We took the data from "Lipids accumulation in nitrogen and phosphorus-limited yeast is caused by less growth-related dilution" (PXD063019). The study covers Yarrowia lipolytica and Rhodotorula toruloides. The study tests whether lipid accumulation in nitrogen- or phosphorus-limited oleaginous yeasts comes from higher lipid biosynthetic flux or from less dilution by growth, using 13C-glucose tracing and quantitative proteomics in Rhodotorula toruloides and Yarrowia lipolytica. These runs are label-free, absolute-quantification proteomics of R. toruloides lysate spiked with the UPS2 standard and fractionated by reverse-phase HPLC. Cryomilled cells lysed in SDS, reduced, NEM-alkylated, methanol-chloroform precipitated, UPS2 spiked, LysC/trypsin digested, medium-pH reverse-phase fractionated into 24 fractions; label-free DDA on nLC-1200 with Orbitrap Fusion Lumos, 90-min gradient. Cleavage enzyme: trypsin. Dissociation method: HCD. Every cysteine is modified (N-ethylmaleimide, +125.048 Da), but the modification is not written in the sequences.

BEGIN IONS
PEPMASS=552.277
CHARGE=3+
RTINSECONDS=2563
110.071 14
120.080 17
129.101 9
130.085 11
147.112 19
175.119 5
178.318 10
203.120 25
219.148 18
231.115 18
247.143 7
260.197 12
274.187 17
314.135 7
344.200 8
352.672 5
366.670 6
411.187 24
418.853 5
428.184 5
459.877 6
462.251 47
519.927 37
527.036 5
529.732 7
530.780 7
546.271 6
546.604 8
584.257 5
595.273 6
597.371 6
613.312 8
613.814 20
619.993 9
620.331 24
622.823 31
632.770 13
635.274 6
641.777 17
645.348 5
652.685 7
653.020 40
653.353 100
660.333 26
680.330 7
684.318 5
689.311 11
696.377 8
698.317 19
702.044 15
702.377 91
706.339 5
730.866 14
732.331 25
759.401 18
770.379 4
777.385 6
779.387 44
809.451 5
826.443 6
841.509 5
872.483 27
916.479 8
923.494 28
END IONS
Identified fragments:
110.071 → imm(H)
129.101 → y1-18
130.085 → y1-17
147.112 → y1
260.197 → y2
314.135 → PTD internal
366.670 → b7^2
411.187 → b4
462.251 → y8^2
519.927 → y14^3
529.732 → b10^2
530.780 → y9^2
546.271 → parent-18^3
546.604 → parent-17^3
595.273 → b6
597.371 → y5
613.814 → y11-18^2
622.823 → y11^2
632.770 → b12-18^2
635.274 → PTDPSH internal
641.777 → b12^2
680.330 → y12^2
689.311 → b13-18^2
698.317 → b13^2
730.866 → y13^2
732.331 → b7
770.379 → y14-18^2
779.387 → y14^2
826.443 → y7
923.494 → y8
Best candidate: PPTDPSHPNDHSLIK - almost certain
Chemical formula: C72H111N21O24
Calculated monoisotopic mass: 1653.8111 Da
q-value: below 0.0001
Organism: Rhodotorula toruloides
Measured neutral mass: 1653.809 Da
Cleavage: one end was not made by the enzyme